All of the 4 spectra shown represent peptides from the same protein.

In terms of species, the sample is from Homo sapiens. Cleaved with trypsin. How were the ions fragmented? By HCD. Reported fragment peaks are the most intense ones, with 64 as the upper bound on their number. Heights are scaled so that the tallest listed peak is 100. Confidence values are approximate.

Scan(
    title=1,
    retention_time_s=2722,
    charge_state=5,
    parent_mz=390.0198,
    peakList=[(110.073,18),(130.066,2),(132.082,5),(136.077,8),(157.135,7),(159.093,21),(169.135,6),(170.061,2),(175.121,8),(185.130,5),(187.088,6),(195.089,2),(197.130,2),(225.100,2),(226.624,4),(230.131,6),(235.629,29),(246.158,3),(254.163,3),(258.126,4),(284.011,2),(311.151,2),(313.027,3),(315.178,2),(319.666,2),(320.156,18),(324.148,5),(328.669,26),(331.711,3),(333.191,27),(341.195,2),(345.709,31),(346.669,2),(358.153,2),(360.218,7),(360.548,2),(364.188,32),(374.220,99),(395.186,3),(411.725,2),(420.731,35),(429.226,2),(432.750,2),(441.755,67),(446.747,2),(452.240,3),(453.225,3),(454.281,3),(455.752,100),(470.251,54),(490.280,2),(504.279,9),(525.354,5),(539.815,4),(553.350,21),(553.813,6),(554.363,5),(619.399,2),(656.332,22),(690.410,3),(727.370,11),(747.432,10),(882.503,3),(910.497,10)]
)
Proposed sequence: RPSLVHGYPVLAWHSAR (0.99)
Annotated peaks:
immonium H 110.073
immonium Y 136.077
internal LA-28 157.135
immonium W 159.093
internal PV-28 169.135
y1 175.121
internal LA 185.130
internal HG 195.089
internal PV 197.130
internal HS 225.100
y4-18(2+) 226.624
internal AW-28 230.131
y4(2+) 235.629
y2 246.158
b2 254.163
internal AW 258.126
y3-18 315.178
y5-18(2+) 319.666
y5-17(2+) 320.156
internal WH 324.148
y5(2+) 328.669
y3 333.191
b3 341.195
b6(2+) 345.709
internal HGY 358.153
y6(2+) 364.188
b7(2+) 374.220
internal AWH 395.186
y7-18(2+) 411.725
y7(2+) 420.731
b8-18(2+) 446.747
y4-18 452.240
y4-17 453.225
b4 454.281
b8(2+) 455.752
y4 470.251
b9(2+) 504.279
a5 525.354
b5 553.350
b10(2+) 553.813
y5 656.332
b6 690.410
y6 727.370
b7 747.432
a8 882.503
b8 910.497

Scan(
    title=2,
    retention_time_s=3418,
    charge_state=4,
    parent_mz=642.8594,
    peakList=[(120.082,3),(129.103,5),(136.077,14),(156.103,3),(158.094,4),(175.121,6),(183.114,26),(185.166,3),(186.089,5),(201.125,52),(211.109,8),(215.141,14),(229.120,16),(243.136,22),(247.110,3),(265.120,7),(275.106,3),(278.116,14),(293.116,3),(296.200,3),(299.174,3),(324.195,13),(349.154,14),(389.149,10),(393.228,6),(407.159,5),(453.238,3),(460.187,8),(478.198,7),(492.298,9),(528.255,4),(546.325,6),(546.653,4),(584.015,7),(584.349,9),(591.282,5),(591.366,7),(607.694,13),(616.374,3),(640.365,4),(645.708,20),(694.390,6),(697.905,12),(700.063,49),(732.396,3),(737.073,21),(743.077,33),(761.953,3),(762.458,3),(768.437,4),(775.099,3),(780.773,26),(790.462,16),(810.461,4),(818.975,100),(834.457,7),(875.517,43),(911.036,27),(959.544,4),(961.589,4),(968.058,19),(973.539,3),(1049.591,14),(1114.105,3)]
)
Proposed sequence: EVLEYNAIGGKYNRGLTVVVAFR (0.99)
Annotated peaks:
immonium F 120.082
immonium Y 136.077
y1-17 158.094
y1 175.121
internal NA 186.089
a2 201.125
b2-18 211.109
internal LT 215.141
b2 229.120
internal LE 243.136
internal EY-28 265.120
internal EY-18 275.106
internal YN 278.116
internal EY 293.116
internal NAI 299.174
b3-18 324.195
internal YNA 349.154
internal EYN-18 389.149
y3 393.228
internal EYN 407.159
b4-18 453.238
internal EYNA 478.198
y4 492.298
y16(3+) 584.015
y16(3+) 13C 584.349
y5 591.366
y17(3+) 607.694
y11(2+) 616.374
y18(3+) 645.708
y12(2+) 697.905
y19(3+) 700.063
y20(3+) 743.077
y13(2+) 761.953
y13(2+) 13C 762.458
y21(3+) 780.773
y14(2+) 790.462
y15-17(2+) 810.461
y15(2+) 818.975
y16(2+) 875.517
y17(2+) 911.036
y18-17(2+) 959.544
y9 961.589
y18(2+) 968.058
y19(2+) 1049.591
y20(2+) 1114.105

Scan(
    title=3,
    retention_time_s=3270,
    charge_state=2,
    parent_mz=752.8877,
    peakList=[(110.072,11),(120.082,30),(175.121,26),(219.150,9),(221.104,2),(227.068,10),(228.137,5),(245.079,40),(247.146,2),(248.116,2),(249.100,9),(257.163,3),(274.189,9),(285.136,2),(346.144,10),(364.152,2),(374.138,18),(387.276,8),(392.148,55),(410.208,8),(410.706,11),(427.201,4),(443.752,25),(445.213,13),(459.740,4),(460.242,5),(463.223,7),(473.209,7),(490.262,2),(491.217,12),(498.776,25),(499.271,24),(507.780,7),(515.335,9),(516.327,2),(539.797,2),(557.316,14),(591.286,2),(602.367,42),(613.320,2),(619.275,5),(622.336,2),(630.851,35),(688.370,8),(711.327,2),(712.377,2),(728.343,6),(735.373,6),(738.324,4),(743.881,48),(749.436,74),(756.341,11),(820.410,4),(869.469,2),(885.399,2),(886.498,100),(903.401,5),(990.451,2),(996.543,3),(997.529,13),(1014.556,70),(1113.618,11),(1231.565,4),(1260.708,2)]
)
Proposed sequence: Q[+0.9840]DFVQHFSQIVR (0.99)
Annotated peaks:
immonium H 110.072
immonium F 120.082
y1 175.121
internal FV-28 219.150
b2-18 227.068
internal VQ 228.137
b2 245.079
internal FV 247.146
y2-17 257.163
y2 274.189
internal HF 285.136
a3 364.152
b3-18 374.138
y3 387.276
b3 392.148
y7(2+) 443.752
a4 463.223
b4-18 473.209
b4 491.217
y8-18(2+) 498.776
y8-17(2+) 499.271
y8(2+) 507.780
y4 515.335
y9(2+) 557.316
a5 591.286
y5 602.367
b5 619.275
y10-17(2+) 622.336
y10(2+) 630.851
y11(2+) 688.370
a6 728.343
b6-18 738.324
p-18(2+) 743.881
y6 749.436
b6 756.341
y7-17 869.469
b7-18 885.399
y7 886.498
b7 903.401
y8-18 996.543
y8-17 997.529
y8 1014.556
y9 1113.618

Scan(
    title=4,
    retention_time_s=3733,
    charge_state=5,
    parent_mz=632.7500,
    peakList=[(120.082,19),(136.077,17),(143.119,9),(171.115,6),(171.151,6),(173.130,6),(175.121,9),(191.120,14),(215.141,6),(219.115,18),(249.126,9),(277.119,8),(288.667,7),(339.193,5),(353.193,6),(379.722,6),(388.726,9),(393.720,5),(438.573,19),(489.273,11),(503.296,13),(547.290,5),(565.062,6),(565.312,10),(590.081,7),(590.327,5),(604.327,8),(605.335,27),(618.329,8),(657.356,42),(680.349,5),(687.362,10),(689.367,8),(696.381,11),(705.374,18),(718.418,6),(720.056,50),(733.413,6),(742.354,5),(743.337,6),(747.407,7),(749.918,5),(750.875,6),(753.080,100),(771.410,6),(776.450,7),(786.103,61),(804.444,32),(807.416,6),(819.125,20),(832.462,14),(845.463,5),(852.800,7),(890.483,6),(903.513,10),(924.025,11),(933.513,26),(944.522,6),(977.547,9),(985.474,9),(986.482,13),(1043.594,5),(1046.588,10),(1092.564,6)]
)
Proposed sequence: YNRGLTVVVAFRELVEPRKQDADSLQR (0.99)
Annotated peaks:
immonium F 120.082
immonium Y 136.077
internal GL-28 143.119
internal GL 171.115
y1 175.121
internal AF-28 191.120
internal LT 215.141
internal AF 219.115
b6(2+) 353.193
b7-18(2+) 393.720
y11(3+) 438.573
y4 503.296
b5 604.327
y5 618.329
y11(2+) 657.356
b6-18 687.362
y6 689.367
y17(3+) 696.381
b6 705.374
y18(3+) 720.056
y19(3+) 753.080
y13(2+) 771.410
a7 776.450
y20(3+) 786.103
b7 804.444
y21(3+) 819.125
y22(3+) 852.800
b8 903.513
b16(2+) 924.025

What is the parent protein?
Farnesyl pyrophosphate synthase (FDPS, P14324).

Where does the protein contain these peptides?
RPSLVHGYPVLAWHSAR (32-48), QDFVQHFSQIVR (81-92), EVLEYNAIGGKYNRGLTVVVAFR (113-135), YNRGLTVVVAFRELVEPRKQDADSLQR (124-150).

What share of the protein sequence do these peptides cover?
Coverage: 67 of 419 residues, 16%.